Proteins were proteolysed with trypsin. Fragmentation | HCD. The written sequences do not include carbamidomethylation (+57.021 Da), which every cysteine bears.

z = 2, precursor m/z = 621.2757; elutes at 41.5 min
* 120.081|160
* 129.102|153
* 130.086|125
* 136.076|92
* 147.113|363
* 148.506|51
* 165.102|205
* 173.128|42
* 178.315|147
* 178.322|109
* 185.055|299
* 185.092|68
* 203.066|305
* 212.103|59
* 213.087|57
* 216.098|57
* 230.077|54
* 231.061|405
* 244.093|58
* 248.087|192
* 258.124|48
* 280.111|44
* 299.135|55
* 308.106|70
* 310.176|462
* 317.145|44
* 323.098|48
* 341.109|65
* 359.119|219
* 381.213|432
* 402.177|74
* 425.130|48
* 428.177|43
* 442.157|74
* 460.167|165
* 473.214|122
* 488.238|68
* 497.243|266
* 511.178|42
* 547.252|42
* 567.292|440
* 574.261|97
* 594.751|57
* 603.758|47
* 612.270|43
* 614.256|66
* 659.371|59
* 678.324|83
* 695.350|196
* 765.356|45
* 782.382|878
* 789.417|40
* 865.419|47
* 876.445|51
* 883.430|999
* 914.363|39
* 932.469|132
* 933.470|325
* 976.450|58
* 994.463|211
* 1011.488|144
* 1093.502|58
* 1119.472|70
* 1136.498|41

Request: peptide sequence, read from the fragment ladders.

Since the precursor at m/z 621.2757 has charge 2+, its neutral mass is 1240.537 Da.

The y ladder begins at 19.018 (water plus a proton) and is read from the C-terminus:
y1 147.113: +128.095 = K
y2 310.176: +163.063 = Y
y3 381.213: +71.037 = A
y4 567.292: +186.079 = W
y5 695.350: +128.058 = Q
y6 782.382: +87.032 = S
y7 883.430: +101.048 = T
y8 1011.488: +128.058 = Q
Last y -> MH+ (whole peptide): 230.06 = perhaps D + D

b series, N-terminal residue first, counted from a proton (1.007):
b2 231.061: +230.054 = perhaps D + D
b3 359.119: +128.058 = Q
b4 460.167: +101.048 = T

That gives <gap 230.054>QTSQWAYK; these steps do not settle the rest.

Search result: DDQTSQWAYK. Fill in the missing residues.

The gap of 230.054 is DD, calculated 230.054.
Peptide mass: 1240.536 Da (calculated).

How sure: almost certain
Labelled peaks: 147.113: y1; 310.176: y2; 381.213: y3; 567.292: y4; 695.350: y5; 782.382: y6; 883.430: y7; 1011.488: y8; 231.061: b2; 359.119: b3; 460.167: b4; 129.102: y1-H2O; 130.086: y1-NH3; 678.324: y5-NH3; 765.356: y6-NH3; 865.419: y7-H2O; 994.463: y8-NH3; 497.243: y8-H2O^2; 341.109: b3-H2O; 442.157: b4-H2O; 914.363: b8-H2O; 203.066: a2; 612.270: p-H2O^2; 216.098: internal SQ; 244.093: internal DQ; 258.124: internal WA; 299.135: internal QTS-H2O; 317.145: internal QTS; 402.177: internal SQW; 473.214: internal SQWA; 136.076: Y immonium